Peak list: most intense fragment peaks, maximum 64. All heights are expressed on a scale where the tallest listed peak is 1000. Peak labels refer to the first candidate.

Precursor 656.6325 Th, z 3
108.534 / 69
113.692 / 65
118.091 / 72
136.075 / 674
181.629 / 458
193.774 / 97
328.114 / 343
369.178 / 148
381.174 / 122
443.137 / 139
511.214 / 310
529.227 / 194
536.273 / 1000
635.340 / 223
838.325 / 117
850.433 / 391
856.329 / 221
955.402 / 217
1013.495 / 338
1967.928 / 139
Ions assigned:
136.075  imm. Y
328.114  int DPD
369.178  int GVDP
511.214  b5-H2O
529.227  b5
536.273  y4
635.340  y5
838.325  b8-H2O
850.433  y7
856.329  b8
955.402  b9
1013.495  y8
First choice: QEGVDPDDVYSQVPYEK [0.90]
Elemental formula: C86H126N20O33
Theoretical neutral mass: 1966.8796 Da
Share of listed intensity explained: 78%
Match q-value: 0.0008

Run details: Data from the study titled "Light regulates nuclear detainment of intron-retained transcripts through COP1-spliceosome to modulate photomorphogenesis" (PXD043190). Material from Arabidopsis thaliana was analysed. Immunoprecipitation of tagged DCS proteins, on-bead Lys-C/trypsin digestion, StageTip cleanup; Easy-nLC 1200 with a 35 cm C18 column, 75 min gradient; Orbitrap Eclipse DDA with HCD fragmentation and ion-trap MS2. Sample details: genotype: DCS1 overexpression (YFP tag); treatment: immunoprecipitation bait DCS1 (YFP tag). Enzyme used for proteolysis: trypsin. Fragmented by HCD.